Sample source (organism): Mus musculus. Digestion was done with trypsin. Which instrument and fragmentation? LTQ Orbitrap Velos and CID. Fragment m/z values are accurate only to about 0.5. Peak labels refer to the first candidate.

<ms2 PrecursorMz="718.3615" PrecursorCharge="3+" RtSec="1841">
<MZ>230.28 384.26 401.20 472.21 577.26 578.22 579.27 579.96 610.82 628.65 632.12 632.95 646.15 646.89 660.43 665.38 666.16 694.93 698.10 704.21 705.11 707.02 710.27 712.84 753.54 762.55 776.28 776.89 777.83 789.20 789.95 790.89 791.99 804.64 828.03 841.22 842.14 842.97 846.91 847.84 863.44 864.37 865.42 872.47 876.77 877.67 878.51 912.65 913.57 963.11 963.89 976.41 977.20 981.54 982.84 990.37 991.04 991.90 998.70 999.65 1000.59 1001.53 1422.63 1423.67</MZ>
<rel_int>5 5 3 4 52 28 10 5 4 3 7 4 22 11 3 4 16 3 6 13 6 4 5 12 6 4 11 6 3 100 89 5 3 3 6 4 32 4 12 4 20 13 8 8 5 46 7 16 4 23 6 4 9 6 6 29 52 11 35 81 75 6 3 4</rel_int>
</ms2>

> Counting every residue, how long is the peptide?
Peptide length = 14 residues.

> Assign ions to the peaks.
401.20 [y3]; 472.21 [y4]; 863.44 [y7]; 610.82 [y8(2+)]; 753.54 [y10(2+)]; 789.20 [y11(2+)]; 577.26 [b3]; 646.15 [b7(2+)]; 776.28 [b9(2+)]; 990.37 [b13(2+)]; 864.37 [y7 iso1]

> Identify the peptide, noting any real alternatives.
(+229.16)-TMDAGC(+125.05)K(+229.16)PYMAPER
Confidence: 99%
Other contenders: none found

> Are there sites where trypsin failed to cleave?
No site was missed.

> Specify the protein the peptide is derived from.
Dual specificity mitogen-activated protein kinase kinase 3 (Map2k3, O09110), residues 222 to 235.

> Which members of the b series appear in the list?
b3, b7, b9 and b13.